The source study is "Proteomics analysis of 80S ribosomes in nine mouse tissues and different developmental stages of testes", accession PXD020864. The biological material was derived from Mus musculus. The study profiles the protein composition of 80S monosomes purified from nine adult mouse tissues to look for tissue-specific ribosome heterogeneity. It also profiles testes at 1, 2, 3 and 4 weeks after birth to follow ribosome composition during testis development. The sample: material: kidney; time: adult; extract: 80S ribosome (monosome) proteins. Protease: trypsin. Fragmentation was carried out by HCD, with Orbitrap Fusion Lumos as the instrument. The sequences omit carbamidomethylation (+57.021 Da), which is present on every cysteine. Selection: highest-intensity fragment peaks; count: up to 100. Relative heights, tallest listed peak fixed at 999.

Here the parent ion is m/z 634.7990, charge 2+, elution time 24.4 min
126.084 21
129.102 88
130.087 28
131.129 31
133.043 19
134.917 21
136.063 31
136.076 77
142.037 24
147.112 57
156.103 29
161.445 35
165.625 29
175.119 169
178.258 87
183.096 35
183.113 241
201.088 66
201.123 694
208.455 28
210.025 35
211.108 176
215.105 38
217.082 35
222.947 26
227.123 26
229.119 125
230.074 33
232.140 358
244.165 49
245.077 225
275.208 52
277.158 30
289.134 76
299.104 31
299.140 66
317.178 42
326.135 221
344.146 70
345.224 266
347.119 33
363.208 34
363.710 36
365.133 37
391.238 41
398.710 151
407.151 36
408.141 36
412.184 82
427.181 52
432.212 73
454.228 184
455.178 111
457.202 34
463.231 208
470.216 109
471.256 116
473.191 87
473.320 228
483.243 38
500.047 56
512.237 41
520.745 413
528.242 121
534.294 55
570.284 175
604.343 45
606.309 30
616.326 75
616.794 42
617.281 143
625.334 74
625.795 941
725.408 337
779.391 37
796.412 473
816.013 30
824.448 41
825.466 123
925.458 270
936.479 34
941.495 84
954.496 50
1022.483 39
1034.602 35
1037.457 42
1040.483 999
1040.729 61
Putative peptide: EVDEYCKIGR
ID confidence: 0.99
Formula: C53H85N15O19S
Precursor error: -2.6 ppm
Species: Mus musculus
Observed mass: 1267.583 Da
Marked peaks: 175.119 is y1 | 232.140 is y2 | 345.224 is y3 | 473.320 is y4 | 317.178 is y5 2+ | 796.412 is y6 | 398.710 is y6 2+ | 925.458 is y7 | 463.231 is y7 2+ | 1040.483 is y8 | 520.745 is y8 2+ | 570.284 is y9 2+ | 229.119 is b2 | 344.146 is b3 | 473.191 is b4 | 1037.457 is b8 | 616.326 is y5-NH3 | 779.391 is y6-NH3 | 454.228 is y7-H2O 2+ | 211.108 is b2-H2O | 326.135 is b3-H2O | 455.178 is b4-H2O | 201.123 is a2 | 625.795 is precursor-H2O 2+ | 217.082 is DE-CO internal | 245.077 is DE internal | 289.134 is CK internal | 408.141 is DEY internal | 133.043 is Imm-C(cam) | 136.076 is Imm-Y